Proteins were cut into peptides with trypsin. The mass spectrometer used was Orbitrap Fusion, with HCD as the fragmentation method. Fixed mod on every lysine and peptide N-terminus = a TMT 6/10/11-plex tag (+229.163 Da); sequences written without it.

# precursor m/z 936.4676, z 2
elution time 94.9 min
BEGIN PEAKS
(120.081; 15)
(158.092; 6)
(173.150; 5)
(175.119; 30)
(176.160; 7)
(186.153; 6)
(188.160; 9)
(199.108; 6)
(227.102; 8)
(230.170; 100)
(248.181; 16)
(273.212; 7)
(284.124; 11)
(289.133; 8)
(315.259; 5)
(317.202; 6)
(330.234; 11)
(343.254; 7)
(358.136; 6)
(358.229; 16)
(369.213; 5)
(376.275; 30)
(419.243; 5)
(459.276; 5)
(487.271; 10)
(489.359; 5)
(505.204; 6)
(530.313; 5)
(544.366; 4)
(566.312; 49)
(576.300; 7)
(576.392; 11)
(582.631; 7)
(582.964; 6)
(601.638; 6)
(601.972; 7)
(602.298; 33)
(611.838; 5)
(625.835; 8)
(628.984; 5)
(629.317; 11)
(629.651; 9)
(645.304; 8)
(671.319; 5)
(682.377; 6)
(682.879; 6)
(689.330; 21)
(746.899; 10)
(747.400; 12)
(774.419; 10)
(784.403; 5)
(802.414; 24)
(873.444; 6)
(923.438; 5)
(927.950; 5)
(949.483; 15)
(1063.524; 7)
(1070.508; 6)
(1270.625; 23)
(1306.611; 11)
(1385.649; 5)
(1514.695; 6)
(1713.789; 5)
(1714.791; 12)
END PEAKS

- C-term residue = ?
  Arginine, i.e. R.

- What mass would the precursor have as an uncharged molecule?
  1870.921 Da = 2 × (m/z − 1.00728).

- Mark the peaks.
  y1 = 175.12 | y3 = 419.24 | y4 = 566.31 | y7 = 923.44 | y8 = 1070.51 | y10 = 1270.63 | y11 = 1385.65 | y12 = 1514.70 | b1 = 358.23 | b2 = 487.27 | b3 = 602.30 | b4 = 689.33 | b5 = 802.41 | b6 = 949.48 | b7 = 1063.52 | b9 = 1306.61 | y1-17 = 158.09 | y2-17 = 289.13 | b4-18 = 671.32 | b5-18 = 784.40 | a1 = 330.23 | a2 = 459.28 | a5 = 774.42 | parent-17^2 = 927.95 | internal NQD = 358.14 | internal FNQD = 505.20 | immonium F = 120.08 | cleaved tag = 230.17

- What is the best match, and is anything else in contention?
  {"QEDSIFNQDFLMR": "90%"}

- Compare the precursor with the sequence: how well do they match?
  The deviation from the calculated m/z of 936.4616 is +6.4 ppm.

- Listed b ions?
  b1, b2, b3, b4, b5, b6, b7 and b9.

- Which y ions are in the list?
  y1, y3, y4, y7, y8, y10, y11 and y12.

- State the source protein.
  Protein retinal degeneration B (rdgB, P43125), residues 455 to 467.